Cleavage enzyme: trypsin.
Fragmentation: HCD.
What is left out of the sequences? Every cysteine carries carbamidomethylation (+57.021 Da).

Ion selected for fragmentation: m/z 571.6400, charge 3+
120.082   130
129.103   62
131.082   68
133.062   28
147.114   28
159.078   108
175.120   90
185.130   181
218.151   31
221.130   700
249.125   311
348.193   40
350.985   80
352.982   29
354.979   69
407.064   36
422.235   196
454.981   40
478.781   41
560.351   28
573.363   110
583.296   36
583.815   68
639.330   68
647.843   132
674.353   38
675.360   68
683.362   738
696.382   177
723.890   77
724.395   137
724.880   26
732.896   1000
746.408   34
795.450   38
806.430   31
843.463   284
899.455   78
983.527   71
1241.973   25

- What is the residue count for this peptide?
  14 residues in total.

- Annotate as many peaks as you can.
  {"175.120": "y1 +R", "573.363": "y4 +KNR", "583.815": "y9^2", "647.843": "y10^2 +Q", "683.362": "y11^2 +A", "732.896": "y12^2 +V", "806.430": "y13^2 +F", "249.125": "b2 +TF", "348.193": "b3 +V", "639.330": "y10-NH3^2", "674.353": "y11-H2O^2", "723.890": "y12-H2O^2", "221.130": "a2", "120.082": "imm. F"}

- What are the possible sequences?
  - TFVAQMTVFDKNRR | 99%

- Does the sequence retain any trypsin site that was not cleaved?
  2, namely after K11 and R13.

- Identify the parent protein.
  Polycomb protein SUZ12 (SUZ12, Q15022), residues 294 to 307.

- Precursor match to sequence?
  The mass error is +9.0 ppm, as the calculated m/z is 571.6349.

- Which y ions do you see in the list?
  y1, y4, y9, y10, y11, y12 and y13.